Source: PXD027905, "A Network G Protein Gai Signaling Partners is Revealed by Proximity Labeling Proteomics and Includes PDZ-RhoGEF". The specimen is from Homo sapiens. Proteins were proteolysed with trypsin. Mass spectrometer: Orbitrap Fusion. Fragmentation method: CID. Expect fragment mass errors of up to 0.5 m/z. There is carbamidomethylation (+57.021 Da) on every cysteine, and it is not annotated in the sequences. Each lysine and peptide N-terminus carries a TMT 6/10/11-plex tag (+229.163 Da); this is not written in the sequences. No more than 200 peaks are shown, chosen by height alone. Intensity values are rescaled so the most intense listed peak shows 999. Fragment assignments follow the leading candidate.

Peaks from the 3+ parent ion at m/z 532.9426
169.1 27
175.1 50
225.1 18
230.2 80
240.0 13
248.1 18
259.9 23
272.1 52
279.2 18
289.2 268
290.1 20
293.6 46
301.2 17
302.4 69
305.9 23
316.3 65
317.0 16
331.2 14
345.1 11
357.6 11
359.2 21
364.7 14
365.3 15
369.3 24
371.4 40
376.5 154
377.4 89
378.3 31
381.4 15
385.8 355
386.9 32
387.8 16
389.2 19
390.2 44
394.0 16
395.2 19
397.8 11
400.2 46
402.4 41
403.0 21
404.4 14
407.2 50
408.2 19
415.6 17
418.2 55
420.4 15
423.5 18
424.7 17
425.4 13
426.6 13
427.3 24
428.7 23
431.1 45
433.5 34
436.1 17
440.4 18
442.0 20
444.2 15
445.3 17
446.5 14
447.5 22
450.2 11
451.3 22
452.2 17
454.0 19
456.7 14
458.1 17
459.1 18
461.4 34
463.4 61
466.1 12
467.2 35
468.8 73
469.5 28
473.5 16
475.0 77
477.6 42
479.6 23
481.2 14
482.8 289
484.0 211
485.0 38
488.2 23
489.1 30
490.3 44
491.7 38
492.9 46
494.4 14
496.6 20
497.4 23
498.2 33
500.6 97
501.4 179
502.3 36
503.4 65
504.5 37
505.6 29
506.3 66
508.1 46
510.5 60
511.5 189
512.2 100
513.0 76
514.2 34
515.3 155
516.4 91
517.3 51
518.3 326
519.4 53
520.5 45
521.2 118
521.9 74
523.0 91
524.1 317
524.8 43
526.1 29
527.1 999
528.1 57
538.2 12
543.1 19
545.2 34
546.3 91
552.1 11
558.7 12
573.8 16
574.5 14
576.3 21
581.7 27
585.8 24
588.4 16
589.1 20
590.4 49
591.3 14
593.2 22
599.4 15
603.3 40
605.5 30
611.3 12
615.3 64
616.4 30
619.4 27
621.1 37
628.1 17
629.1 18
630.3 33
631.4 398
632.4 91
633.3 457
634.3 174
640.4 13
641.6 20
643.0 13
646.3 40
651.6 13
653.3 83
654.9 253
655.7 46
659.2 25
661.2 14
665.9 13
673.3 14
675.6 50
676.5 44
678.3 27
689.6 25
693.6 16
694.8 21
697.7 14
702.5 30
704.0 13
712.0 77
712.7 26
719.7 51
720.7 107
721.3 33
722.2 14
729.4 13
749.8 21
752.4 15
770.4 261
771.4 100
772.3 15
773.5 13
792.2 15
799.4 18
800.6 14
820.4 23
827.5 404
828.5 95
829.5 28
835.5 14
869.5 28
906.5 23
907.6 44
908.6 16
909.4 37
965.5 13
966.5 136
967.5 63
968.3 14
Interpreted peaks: 527.1: precursor-H2O+++ | 633.3: y5 | 827.5: b5 | 631.4: b3 | 385.8: y6++ | 518.3: b2 | 482.8: b6++ | 289.2: y2 | 770.4: y6 | 654.9: b9++ | 634.3: y5 iso1 | 966.5: y8 | 771.4: y6 iso1 | 828.5: b5 iso1 | 546.3: y4 | 632.4: b3 iso1 | 967.5: y8 iso1 | 418.2: y3 | 519.4: b2 iso1 | 175.1: y1 | 390.2: b1 | 603.3: a3 | 869.5: y7
Proposed peptide: CQIPVHSQENR, probability 0.99
Monoisotopic mass: 1595.8041 Da
Precursor mass error: +1.2 ppm
Explained intensity: 44%
Cleavages seen: 10 of 10
Protein: Protein TANC1 (TANC1, Q9C0D5)
Protein positions: 1808-1818
Taxon: Homo sapiens
Measured neutral mass: 1595.806 Da